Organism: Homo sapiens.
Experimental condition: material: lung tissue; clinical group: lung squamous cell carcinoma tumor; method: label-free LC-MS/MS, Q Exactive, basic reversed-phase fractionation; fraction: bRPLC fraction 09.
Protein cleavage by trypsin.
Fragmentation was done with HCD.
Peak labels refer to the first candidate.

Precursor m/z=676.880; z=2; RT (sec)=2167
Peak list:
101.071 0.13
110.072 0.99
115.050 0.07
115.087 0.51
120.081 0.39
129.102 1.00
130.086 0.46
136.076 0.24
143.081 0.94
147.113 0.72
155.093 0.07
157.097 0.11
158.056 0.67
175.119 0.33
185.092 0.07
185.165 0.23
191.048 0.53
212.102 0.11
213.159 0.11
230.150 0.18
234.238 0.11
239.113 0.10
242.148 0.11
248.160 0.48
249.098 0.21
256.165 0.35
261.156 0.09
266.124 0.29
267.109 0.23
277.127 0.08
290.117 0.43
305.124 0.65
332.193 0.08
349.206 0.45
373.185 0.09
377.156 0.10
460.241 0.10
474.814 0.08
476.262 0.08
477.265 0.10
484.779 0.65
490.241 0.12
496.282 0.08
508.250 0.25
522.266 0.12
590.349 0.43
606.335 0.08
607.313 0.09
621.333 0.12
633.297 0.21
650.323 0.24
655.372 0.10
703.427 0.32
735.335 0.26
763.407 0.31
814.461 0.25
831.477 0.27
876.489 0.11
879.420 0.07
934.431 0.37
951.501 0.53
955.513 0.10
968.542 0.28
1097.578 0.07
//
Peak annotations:
| m/z | ion |
|---|---|
| 129.102 | y1-H2O+ |
| 110.072 | imm H |
| 143.081 | b1+ |
| 147.113 | y1+ |
| 484.779 | y8++ |
| 115.087 | a1+ |
| 248.160 | y2+ |
| 130.086 | y1-NH3+ |
| 349.206 | y3+ |
| 590.349 | y5+ |
| 256.165 | b2+ |
| 703.427 | y6+ |
| 763.407 | b6+ |
| 266.124 | int(HQ) |
| 968.542 | y8+ |
| 508.250 | int(LEHQ) |
| 814.461 | y7-NH3+ |
| 650.323 | b5+ |
| 267.109 | int(EH) |
| 633.297 | b5-NH3+ |
| 249.098 | int(EH-H2O) |
| 230.150 | y2-H2O+ |
| 101.071 | imm Q |
| 522.266 | b4+ |
| 876.489 | b7+ |
| 242.148 | int(QL) |
| 460.241 | y4-NH3+ |
| 477.265 | y4+ |
| 239.113 | int(EH-CO) |
| 476.262 | y8-NH3++ |
| 1097.578 | y9+ |
Best match: (carb)-VLEHQLLQTTK
Assignment confidence: 99%
Other possibilities: none in contention
PTMs: carbamylation on the N-terminus; Molecular formula: C59H101N17O19; Source protein: Thioredoxin domain-containing protein 9 (TXNDC9, O14530); Organism: Homo sapiens; Neutral mass: 1351.745 Da; Order taken from the database: none